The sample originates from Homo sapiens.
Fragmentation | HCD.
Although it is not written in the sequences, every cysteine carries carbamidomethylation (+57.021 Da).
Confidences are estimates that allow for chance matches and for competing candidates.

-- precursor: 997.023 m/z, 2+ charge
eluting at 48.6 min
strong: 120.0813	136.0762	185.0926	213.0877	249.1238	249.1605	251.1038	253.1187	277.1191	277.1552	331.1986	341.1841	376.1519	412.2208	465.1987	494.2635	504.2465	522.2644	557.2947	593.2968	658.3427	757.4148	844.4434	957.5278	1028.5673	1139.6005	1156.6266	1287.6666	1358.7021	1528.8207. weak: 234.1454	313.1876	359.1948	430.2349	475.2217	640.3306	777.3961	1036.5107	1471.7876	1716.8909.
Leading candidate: IYSTGLAMQALSVTPEPSK (99%)
PTMs: none
Molecular formula: C88H145N21O29S
Matched intensity: 72%
Cleavages seen: 14 of 18
Source protein: Cobalamin binding intrinsic factor (CBLIF, P27352)
Species: Homo sapiens
Measured neutral mass: 1992.031 Da
Marked peaks: 136.08 -> Y immonium | 185.09 -> int(PS) | 234.15 -> y2 | 249.16 -> a2 | 251.10 -> int(YS) | 277.16 -> b2 | 313.19 -> y3-H2O | 331.20 -> y3 | 359.19 -> int(STGL) | 504.25 -> b5-H2O | 557.29 -> y5 | 640.33 -> y6-H2O | 658.34 -> y6 | 757.41 -> y7 | 844.44 -> y8 | 957.53 -> y9 | 1028.57 -> y10 | 1036.51 -> b10 | 1139.60 -> y11-NH3 | 1156.63 -> y11 | 1287.67 -> y12 | 1358.70 -> y13 | 1471.79 -> y14 | 1528.82 -> y15 | 1716.89 -> y17